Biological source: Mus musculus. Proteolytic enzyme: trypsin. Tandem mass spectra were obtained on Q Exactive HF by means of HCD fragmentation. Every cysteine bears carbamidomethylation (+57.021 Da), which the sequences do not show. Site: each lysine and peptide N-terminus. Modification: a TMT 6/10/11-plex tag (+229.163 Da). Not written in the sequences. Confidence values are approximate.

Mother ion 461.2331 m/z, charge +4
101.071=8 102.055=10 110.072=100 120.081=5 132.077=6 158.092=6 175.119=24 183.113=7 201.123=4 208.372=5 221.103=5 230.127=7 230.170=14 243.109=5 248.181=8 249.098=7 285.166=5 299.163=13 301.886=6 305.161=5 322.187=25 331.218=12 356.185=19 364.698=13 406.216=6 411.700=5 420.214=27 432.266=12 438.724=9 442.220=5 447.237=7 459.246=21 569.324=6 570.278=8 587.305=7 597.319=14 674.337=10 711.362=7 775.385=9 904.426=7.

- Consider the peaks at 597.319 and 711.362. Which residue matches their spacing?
  With a residue mass of 114.043, asparagine (N) matches the gap of 114.043.

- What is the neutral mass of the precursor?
  Taking the proton mass 1.00728 off the m/z and then multiplying by 4 gives 1840.903 Da.

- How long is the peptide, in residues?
  Its length is 13 residues.

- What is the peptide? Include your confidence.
  #1 TEHNQVETSQHFR 0.99

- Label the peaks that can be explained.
  y1 175.119 | y2 322.187 | y3 459.246 | y3++ 230.127 | y4 587.305 | y5 674.337 | y6 775.385 | y7 904.426 | b1 331.218 | b3 597.319 | b3++ 299.163 | b4 711.362 | b4++ 356.185 | b5++ 420.214 | y1-NH3 158.092 | y2-NH3 305.161 | y3-NH3 442.220 | y4-NH3 570.278 | b5-NH3++ 411.700 | a2 432.266 | a3 569.324 | internal NQ 243.109 | immonium Q 101.071 | immonium E 102.055 | immonium H 110.072 | immonium F 120.081 | whole tag 230.170

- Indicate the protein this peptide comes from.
  Isoform Epsilon of Lamina-associated polypeptide 2, isoforms beta/delta/epsilon/gamma (Tmpo, Q61029-3), residues 216 to 228.

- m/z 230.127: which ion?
  The ion at m/z 230.127 is y3++, corresponding to the last 3 residues (HFR), charge 2+.

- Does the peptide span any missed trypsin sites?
  Zero.